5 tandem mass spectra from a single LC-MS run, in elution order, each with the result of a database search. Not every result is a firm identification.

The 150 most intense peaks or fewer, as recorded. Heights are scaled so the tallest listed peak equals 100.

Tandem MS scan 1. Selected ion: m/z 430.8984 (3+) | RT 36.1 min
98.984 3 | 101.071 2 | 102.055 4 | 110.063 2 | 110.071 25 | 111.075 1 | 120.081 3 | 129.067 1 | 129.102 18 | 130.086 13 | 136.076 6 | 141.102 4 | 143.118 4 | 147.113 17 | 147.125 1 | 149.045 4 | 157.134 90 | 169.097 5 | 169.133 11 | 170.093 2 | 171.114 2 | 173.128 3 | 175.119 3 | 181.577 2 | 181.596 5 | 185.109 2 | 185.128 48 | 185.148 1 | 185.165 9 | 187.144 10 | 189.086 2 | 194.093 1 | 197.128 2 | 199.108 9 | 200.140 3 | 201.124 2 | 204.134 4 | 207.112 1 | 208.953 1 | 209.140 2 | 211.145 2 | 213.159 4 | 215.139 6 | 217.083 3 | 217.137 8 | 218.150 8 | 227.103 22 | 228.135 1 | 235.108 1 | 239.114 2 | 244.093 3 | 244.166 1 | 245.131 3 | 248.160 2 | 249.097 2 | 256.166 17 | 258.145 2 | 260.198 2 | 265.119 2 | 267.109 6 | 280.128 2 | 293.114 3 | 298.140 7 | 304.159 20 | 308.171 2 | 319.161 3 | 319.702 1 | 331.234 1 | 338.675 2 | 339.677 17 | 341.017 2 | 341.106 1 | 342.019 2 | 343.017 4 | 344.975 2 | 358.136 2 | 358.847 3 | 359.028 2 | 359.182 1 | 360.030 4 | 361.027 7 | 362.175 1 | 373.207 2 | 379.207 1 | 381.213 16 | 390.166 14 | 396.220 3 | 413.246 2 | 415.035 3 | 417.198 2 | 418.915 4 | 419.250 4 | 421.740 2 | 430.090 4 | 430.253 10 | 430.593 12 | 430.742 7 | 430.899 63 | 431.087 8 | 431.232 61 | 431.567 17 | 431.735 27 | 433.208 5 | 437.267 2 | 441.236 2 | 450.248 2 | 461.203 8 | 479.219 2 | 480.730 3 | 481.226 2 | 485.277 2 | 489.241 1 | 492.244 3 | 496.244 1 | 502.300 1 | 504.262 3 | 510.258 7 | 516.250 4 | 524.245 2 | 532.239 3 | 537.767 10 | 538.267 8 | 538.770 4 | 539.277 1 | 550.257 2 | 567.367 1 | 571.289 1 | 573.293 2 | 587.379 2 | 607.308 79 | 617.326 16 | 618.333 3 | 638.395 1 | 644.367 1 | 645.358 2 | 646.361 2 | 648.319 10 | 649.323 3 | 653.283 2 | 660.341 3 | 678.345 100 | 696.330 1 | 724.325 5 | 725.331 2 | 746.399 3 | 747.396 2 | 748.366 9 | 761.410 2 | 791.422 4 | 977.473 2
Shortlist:
  HESGLEAHVALK, 0.65
Peak identities: {"147.11": "y1", "260.20": "y2", "331.23": "y3", "567.37": "y5", "638.40": "y6", "319.70": "y6^2", "267.11": "b2", "524.25": "b5", "653.28": "b6", "724.33": "b7", "480.73": "b9^2", "516.25": "b10^2", "129.10": "y1-H2O", "130.09": "y1-NH3", "249.10": "b2-H2O", "239.11": "a2", "696.33": "a7", "430.90": "parent^3", "102.06": "imm E", "110.07": "imm H", "111.08": "imm H 13C", "431.23": "parent^3 13C", "431.57": "parent^3 13C2", "725.33": "b7 13C"}

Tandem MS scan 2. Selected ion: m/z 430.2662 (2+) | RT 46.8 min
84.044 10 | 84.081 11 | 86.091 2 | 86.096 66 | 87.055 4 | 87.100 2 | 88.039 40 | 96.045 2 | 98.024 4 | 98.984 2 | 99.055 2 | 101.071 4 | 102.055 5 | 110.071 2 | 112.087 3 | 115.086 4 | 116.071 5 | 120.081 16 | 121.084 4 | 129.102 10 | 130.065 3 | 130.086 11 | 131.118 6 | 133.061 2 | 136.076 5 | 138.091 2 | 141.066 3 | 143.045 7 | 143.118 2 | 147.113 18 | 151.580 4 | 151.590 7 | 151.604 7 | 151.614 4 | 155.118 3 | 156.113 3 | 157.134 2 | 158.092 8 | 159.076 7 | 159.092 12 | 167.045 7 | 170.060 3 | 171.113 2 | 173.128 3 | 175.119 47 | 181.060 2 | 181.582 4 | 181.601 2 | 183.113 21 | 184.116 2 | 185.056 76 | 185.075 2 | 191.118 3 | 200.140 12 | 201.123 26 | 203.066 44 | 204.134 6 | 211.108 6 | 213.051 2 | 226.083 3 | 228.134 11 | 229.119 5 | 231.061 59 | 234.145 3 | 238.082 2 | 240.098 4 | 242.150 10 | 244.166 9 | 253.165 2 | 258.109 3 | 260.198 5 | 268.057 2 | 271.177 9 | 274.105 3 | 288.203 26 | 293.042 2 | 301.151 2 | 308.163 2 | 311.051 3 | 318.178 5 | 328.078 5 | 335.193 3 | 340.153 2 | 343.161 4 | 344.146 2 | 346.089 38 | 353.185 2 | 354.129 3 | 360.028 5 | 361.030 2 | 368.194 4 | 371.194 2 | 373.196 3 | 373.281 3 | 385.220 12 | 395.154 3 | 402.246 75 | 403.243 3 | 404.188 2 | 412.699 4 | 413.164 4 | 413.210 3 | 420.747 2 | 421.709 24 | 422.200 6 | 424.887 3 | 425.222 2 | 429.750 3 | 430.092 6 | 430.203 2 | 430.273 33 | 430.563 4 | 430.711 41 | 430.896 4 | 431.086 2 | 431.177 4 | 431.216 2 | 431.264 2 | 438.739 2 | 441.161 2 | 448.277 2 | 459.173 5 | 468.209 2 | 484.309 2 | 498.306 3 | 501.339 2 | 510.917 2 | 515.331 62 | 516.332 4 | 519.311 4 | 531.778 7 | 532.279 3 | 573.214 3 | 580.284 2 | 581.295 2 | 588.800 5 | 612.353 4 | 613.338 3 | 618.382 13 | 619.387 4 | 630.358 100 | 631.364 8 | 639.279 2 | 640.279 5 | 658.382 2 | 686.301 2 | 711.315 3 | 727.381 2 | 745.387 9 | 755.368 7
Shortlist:
  LQVALTSK, 0.45
Peak identities: {"147.11": "y1", "234.15": "y2", "335.19": "y3", "448.28": "y4", "519.31": "y5", "618.38": "y6", "242.15": "b2", "129.10": "y1-H2O", "130.09": "y1-NH3", "84.04": "imm Q-NH3", "84.08": "imm K-NH3", "86.10": "imm L/I", "101.07": "imm Q", "87.10": "imm L/I 13C", "619.39": "y6 13C"}

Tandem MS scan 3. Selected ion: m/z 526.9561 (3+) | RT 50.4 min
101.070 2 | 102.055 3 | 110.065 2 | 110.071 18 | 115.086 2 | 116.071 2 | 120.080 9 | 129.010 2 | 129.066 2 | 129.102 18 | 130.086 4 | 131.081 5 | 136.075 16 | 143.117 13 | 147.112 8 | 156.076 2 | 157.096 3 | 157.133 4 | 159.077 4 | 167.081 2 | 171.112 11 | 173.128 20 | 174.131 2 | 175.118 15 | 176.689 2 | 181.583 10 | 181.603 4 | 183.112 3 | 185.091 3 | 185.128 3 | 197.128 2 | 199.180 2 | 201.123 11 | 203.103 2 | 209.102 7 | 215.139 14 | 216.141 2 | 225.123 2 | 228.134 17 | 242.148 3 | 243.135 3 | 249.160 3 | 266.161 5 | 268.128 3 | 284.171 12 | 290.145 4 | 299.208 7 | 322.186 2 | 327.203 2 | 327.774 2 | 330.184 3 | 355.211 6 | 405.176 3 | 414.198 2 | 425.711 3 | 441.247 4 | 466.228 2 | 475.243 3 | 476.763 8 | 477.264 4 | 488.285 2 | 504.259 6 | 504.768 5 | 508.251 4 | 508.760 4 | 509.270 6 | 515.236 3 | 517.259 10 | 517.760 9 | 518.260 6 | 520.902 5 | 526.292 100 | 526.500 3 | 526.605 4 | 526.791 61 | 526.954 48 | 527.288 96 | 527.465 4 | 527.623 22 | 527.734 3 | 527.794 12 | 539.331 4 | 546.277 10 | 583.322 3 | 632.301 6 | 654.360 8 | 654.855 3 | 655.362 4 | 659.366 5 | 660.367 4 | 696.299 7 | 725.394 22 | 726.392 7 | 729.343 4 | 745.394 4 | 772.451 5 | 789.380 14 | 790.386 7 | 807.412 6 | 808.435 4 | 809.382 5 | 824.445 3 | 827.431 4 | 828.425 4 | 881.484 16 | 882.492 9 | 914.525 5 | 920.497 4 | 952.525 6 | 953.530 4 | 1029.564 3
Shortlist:
  SAIAAHNAALLAYHR, 0.99
Specificity: one end was not made by the enzyme
Stretches of unproven order: S1-A2, H6-N7, Y13-H14
Peak identities: {"175.12": "y1", "475.24": "y3", "546.28": "y4", "659.37": "y5", "330.18": "y5^2", "772.45": "y6", "914.53": "y8", "583.32": "y10^2", "654.36": "y12^2", "159.08": "b2", "807.41": "b9", "920.50": "b10", "131.08": "a2", "526.95": "parent^3", "327.20": "int AIAA", "110.07": "imm H", "136.08": "imm Y", "660.37": "y5 13C"}

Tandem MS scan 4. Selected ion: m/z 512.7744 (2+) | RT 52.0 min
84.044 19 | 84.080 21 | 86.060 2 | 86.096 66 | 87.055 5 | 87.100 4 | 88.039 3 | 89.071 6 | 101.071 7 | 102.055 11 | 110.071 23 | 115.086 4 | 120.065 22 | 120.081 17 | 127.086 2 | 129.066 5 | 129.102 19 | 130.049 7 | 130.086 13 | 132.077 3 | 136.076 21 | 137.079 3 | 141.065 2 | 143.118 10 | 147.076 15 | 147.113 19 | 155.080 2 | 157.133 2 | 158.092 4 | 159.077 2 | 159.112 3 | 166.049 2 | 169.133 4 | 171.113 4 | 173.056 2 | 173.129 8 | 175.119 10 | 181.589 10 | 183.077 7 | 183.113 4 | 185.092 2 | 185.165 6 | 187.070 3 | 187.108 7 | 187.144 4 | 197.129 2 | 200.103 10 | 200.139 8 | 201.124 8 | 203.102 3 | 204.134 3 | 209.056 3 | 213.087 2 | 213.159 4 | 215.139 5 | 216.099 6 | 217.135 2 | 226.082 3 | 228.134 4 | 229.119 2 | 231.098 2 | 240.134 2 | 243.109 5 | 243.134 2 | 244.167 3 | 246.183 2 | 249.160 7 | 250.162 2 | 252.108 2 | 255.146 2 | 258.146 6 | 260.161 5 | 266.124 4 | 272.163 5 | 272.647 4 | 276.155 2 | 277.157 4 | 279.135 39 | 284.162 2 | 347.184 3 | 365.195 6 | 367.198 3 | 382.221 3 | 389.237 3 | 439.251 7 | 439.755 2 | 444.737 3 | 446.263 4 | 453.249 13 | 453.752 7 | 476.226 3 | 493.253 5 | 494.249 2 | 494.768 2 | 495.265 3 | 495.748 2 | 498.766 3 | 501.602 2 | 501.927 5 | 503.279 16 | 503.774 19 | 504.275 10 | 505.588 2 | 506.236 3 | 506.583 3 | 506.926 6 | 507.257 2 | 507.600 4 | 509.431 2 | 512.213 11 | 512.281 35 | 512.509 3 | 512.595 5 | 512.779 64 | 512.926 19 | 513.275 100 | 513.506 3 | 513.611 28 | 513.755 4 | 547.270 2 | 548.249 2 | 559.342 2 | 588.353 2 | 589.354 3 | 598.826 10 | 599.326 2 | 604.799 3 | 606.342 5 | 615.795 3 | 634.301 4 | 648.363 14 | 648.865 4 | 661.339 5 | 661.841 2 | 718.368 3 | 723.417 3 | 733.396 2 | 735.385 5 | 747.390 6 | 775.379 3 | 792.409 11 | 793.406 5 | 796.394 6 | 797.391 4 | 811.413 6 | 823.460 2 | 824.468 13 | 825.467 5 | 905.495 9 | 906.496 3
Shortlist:
  LNHQLEGLT, 0.99
Specificity: one end was not made by the enzyme
Stretches of unproven order: L1-N2
Peak identities: {"120.07": "y1", "228.13": "b2", "365.20": "b3", "493.25": "b4", "606.34": "b5", "735.39": "b6", "792.41": "b7", "905.50": "b8", "453.25": "b8^2", "102.06": "y1-H2O", "215.14": "y2-H2O", "272.16": "y3-H2O", "347.18": "b3-H2O", "476.23": "b4-NH3", "718.37": "b6-NH3", "775.38": "b7-NH3", "444.74": "b8-NH3^2", "200.14": "a2", "503.77": "parent-H2O^2", "512.78": "parent^2", "84.04": "imm E-H2O", "86.10": "imm L/I", "87.06": "imm N", "101.07": "imm Q", "110.07": "imm H", "87.10": "imm L/I 13C", "453.75": "b8^2 13C", "504.28": "parent-H2O^2 13C", "793.41": "b7 13C", "906.50": "b8 13C"}

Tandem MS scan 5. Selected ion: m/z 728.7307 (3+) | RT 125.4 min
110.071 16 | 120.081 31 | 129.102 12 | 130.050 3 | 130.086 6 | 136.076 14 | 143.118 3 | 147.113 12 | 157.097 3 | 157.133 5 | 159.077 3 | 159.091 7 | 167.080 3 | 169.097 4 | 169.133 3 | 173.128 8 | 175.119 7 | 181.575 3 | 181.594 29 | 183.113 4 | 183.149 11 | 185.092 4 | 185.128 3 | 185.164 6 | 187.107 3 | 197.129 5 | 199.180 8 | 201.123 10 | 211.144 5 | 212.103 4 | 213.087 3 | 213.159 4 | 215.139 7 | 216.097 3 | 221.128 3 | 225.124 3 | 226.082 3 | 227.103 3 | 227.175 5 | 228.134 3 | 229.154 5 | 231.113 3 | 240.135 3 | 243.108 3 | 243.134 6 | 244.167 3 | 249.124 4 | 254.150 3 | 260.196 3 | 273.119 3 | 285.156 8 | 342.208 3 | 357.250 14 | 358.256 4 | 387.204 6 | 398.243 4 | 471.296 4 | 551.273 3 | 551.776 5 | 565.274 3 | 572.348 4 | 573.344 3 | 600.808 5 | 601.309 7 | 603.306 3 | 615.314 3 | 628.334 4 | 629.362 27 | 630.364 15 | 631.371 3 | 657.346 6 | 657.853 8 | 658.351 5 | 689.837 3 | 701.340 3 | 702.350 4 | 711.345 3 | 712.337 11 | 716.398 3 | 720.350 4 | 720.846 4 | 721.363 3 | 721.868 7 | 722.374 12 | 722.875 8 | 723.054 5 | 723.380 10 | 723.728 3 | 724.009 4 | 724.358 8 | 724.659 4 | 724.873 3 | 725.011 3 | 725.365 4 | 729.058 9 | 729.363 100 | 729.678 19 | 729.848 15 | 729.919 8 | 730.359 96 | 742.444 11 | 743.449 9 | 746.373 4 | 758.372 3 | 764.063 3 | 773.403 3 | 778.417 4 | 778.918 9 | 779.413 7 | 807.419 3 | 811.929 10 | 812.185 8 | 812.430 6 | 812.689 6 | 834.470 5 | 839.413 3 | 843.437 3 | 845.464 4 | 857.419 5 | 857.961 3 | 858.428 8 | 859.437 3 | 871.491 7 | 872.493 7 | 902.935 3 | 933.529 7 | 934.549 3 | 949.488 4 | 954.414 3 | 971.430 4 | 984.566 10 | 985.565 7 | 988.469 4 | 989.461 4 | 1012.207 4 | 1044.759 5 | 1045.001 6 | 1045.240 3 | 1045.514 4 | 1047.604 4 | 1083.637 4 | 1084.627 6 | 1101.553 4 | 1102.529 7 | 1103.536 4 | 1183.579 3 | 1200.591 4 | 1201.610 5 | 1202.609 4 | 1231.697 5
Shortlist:
  VTFN[Ammonia-loss]GLNQMIVIELGTNPLK, 0.55
  VTFNGLN[Ammonia-loss]QMIVIELGTNPLK, 0.15
Peak identities (best match): {"147.11": "y1", "260.20": "y2", "357.25": "y3", "471.30": "y4", "572.35": "y5", "629.36": "y6", "742.44": "y7", "871.49": "y8", "984.57": "y9", "1083.64": "y10", "201.12": "b2", "615.31": "b6", "857.42": "b8", "988.47": "b9", "1101.55": "b10", "1200.59": "b11", "129.10": "y1-H2O", "130.09": "y1-NH3", "183.11": "b2-H2O", "711.35": "b7-H2O", "712.34": "b7-NH3", "839.41": "b8-H2O", "971.43": "b9-NH3", "1183.58": "b11-NH3", "173.13": "a2", "723.05": "parent-NH3^3", "273.12": "int GTN", "285.16": "int GLN", "120.08": "imm F", "358.26": "y3 13C", "630.36": "y6 13C", "631.37": "y6 13C2", "743.45": "y7 13C", "872.49": "y8 13C", "985.57": "y9 13C"}

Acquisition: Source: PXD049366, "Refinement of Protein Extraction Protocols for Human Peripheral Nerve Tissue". The sample was obtained from Homo sapiens. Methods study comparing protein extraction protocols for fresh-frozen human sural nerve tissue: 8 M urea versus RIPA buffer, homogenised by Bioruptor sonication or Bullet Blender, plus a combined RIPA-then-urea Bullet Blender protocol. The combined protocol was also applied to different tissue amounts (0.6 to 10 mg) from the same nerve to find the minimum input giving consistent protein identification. Sample details: material: sural nerve tissue, fresh frozen; extract: RIPA buffer then 8 M urea, Bullet Blender; dose: 10000 µg tissue. The digesting enzyme was trypsin. Fragmentation by HCD; spectra measured on Orbitrap Eclipse.